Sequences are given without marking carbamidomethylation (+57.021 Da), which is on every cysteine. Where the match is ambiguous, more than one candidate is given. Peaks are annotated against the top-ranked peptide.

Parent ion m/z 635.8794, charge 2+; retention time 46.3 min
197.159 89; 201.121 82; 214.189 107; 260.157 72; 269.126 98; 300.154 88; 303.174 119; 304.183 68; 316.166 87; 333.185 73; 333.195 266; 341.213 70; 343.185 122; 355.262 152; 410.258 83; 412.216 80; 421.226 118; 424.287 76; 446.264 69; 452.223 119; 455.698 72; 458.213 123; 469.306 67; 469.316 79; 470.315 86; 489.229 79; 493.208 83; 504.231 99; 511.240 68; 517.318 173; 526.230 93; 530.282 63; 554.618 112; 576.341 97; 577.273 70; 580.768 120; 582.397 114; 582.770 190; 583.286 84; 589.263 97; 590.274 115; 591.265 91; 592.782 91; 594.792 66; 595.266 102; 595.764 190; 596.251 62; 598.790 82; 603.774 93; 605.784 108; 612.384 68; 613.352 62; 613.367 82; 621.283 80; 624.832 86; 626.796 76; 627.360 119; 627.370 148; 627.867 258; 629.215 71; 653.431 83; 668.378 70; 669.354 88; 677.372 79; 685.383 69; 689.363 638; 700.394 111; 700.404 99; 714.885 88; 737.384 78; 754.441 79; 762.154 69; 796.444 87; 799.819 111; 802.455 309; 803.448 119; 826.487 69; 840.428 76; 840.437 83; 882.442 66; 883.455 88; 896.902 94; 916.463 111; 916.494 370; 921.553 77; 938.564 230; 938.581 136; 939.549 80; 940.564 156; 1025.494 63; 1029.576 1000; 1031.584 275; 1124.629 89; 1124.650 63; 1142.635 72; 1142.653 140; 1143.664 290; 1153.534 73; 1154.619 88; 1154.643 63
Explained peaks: 214.19 -> a2 | 300.15 -> int DAI | 316.17 -> y2-NH3 | 333.20 -> y2 | 469.32 -> b4 | 517.32 -> y4 | 582.40 -> b5 | 627.37 -> prec-NH3^2+ | 689.36 -> y6 | 754.44 -> b7 | 802.46 -> y7 | 916.49 -> y8 | 921.55 -> b9-NH3 | 938.56 -> b9 | 1029.58 -> y9 | 1124.65 -> b10 | 1142.65 -> y10
Proposed peptide: KIINIGDAIWK
Posterior probability: 99%
Elemental formula: C60H99N15O15 | Theoretical neutral mass: 1269.7445 Da | Precursor mass error: -0.2 ppm | Matched intensity: 33% | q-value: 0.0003 | Source protein: SHSP domain-containing protein (NEF87_001540, A0ABY6HP02) | Protein positions: 80-90 | Taxon: Candidatus Lokiarchaeum

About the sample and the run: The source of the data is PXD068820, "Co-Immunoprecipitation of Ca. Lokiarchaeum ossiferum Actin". organism=Candidatus Lokiarchaeum ossiferum. The sample: material: formaldehyde-crosslinked cell lysate; treatment: anti-Lokiactin antibody pull-down; extract: immunoprecipitation, on-bead digest. Digestion protease: trypsin. Data acquired on timsTOF HT.